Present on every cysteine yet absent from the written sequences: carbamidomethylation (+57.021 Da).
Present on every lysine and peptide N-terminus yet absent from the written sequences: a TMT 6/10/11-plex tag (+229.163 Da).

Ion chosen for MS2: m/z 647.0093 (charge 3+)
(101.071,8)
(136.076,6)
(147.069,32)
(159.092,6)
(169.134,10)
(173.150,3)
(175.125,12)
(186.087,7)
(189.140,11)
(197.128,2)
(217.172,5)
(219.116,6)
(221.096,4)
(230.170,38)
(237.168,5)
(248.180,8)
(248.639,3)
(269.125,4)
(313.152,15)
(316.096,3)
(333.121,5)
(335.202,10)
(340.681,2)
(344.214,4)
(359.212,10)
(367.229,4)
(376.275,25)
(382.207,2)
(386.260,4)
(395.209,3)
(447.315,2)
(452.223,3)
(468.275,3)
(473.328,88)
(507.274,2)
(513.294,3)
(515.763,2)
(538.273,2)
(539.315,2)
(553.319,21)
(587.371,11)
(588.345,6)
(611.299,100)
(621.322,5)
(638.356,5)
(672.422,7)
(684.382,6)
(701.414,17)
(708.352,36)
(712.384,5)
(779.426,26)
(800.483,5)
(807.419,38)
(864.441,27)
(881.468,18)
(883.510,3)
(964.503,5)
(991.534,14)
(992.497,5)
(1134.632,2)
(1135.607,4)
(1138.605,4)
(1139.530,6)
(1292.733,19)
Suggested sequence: EHDPVGQM(ox)VNNPK
Confidence in the match: 0.99
Mods: oxidation on M8; Molecular formula: C77[13C]8H137N21[15N]2O26S; Calculated monoisotopic mass: 1938.0035 Da; Cleavages seen: 12 of 12; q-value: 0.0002; Protein match: Exportin-2 (CSE1L, P55060); Location: 913-925; Organism: Homo sapiens; Order not shown by the fragments: none
Annotation:
(101.071,8) <imm(Q)>
(136.076,6) <n/a>
(147.069,32) <n/a>
(159.092,6) <n/a>
(169.134,10) <internal PV-CO>
(173.150,3) <n/a>
(175.125,12) <n/a>
(186.087,7) <internal GQ>
(189.140,11) <n/a>
(197.128,2) <internal PV>
(217.172,5) <n/a>
(219.116,6) <n/a>
(221.096,4) <n/a>
(230.170,38) <intact tag>
(237.168,5) <y2(2+)>
(248.180,8) <n/a>
(248.639,3) <b2(2+)>
(269.125,4) <n/a>
(313.152,15) <n/a>
(316.096,3) <n/a>
(333.121,5) <internal GQM(ox)>
(335.202,10) <n/a>
(340.681,2) <n/a>
(344.214,4) <n/a>
(359.212,10) <b1>
(367.229,4) <n/a>
(376.275,25) <y1>
(382.207,2) <internal PVGQ>
(386.260,4) <n/a>
(395.209,3) <b5-H2O(2+)>
(447.315,2) <n/a>
(452.223,3) <n/a>
(468.275,3) <a2>
(473.328,88) <y2>
(507.274,2) <n/a>
(513.294,3) <n/a>
(515.763,2) <n/a>
(538.273,2) <n/a>
(539.315,2) <n/a>
(553.319,21) <n/a>
(587.371,11) <y3>
(588.345,6) <n/a>
(611.299,100) <b3>
(621.322,5) <n/a>
(638.356,5) <n/a>
(672.422,7) <n/a>
(684.382,6) <y4-NH3>
(701.414,17) <y4>
(708.352,36) <b4>
(712.384,5) <n/a>
(779.426,26) <a5>
(800.483,5) <y5>
(807.419,38) <b5>
(864.441,27) <b6>
(881.468,18) <n/a>
(883.510,3) <n/a>
(964.503,5) <a7>
(991.534,14) <n/a>
(992.497,5) <b7>
(1134.632,2) <n/a>
(1135.607,4) <n/a>
(1138.605,4) <n/a>
(1139.530,6) <b8>
(1292.733,19) <n/a>

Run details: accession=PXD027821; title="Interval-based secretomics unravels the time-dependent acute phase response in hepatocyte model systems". The sample originates from Homo sapiens. enzyme=trypsin. The measurements were made on Q Exactive.